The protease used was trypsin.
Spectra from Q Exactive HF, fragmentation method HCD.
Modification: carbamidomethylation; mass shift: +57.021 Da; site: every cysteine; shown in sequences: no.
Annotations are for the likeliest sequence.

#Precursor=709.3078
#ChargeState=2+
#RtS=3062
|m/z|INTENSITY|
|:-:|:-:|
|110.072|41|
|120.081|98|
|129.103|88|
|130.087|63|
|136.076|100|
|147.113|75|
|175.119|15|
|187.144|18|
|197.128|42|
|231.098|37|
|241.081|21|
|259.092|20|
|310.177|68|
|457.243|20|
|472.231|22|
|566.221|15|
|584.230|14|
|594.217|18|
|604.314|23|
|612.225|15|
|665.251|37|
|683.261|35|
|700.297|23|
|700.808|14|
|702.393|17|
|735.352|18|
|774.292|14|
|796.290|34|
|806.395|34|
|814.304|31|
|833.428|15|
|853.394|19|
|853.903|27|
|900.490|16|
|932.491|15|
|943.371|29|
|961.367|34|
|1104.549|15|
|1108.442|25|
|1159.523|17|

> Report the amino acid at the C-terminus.
Lysine, written K.

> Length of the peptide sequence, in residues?
Length: 11 residues.

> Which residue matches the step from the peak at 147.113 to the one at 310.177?
The residue mass of tyrosine (Y) is 163.063, which matches the gap of 163.064.

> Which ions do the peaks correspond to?
147.11 y1
310.18 y2
457.24 y3
604.31 y4
735.35 y5
806.40 y6
472.23 y7^2+
1159.52 y9
259.09 b2
612.23 b5
683.26 b6
814.30 b7
961.37 b8
1108.44 b9
129.10 y1-18
130.09 y1-17
241.08 b2-18
594.22 b5-18
665.25 b6-18
796.29 b7-18
943.37 b8-18
231.10 a2
584.23 a5
700.30 p-18^2+
110.07 H immonium
120.08 F immonium
136.08 Y immonium

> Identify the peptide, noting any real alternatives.
EETDHAMFFYK - 0.99